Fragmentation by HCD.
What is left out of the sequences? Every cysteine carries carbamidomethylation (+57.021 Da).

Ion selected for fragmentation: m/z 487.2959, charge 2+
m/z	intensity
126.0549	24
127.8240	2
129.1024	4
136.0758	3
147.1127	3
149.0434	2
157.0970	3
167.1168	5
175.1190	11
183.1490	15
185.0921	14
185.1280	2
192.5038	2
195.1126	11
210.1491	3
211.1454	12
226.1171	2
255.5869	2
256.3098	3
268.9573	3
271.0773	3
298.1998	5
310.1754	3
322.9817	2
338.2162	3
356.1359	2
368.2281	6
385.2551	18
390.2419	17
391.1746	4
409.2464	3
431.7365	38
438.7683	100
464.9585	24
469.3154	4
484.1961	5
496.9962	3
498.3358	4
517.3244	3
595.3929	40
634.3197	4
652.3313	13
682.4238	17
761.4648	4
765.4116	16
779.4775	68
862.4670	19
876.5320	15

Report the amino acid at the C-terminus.
Arginine, symbol R.

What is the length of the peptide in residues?
A total of 9 residues.

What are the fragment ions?
175.1190 y1 +R, 385.2551 y3 +PL, 498.3358 y4 +L, 595.3929 y5 +P, 298.1998 y5 2+, 682.4238 y6 +S, 779.4775 y7 +P, 390.2419 y7 2+, 876.5320 y8 +P, 438.7683 y8 2+, 195.1126 b2 +PP, 368.2281 y3-NH3, 761.4648 y7-H2O, 167.1168 a2, 157.0970 internal PS-CO, 183.1490 internal PL-CO, 185.0921 internal PS, 211.1454 internal PL

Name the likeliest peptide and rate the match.
  PPPSPLPLR (high, 99%)

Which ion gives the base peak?
The peak at m/z 438.7683 is y8 2+: the last 8 residues (PPSPLPLR), charge 2+.